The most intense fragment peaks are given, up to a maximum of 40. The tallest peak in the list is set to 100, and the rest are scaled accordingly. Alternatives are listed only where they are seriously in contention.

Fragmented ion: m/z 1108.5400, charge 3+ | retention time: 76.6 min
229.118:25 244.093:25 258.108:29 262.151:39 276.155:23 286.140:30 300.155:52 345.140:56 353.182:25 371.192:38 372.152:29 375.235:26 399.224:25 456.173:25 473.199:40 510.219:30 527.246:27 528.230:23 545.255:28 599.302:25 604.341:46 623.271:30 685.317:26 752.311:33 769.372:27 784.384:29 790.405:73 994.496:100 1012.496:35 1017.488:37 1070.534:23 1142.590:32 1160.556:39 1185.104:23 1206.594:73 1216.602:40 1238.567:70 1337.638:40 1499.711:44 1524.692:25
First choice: [Acetyl]-SITNEQILDAVAEMSVM[Oxidation]QVVELIEAM[Oxidation]EEK
Assignment confidence: 0.35
Other possibilities: [Acetyl]-SITNEQILDAVAEM[Oxidation]SVMQVVELIEAM[Oxidation]EEK, 0.20
Precursor neutral mass: 3322.598 Da
Ions assigned under the best match:
| m/z | ion |
|---|---|
| 1206.594 | y10+ |
| 752.311 | y6+ |
| 1142.590 | y10-CH4SO+ |
| 623.271 | y5+ |
| 545.255 | y9-H2O++ |
| 276.155 | y2+ |

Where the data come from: Taxonomy: Aliivibrio salmonicida LFI1238. enzyme=trypsin. Acquisition details: instrument Q Exactive, fragmentation HCD.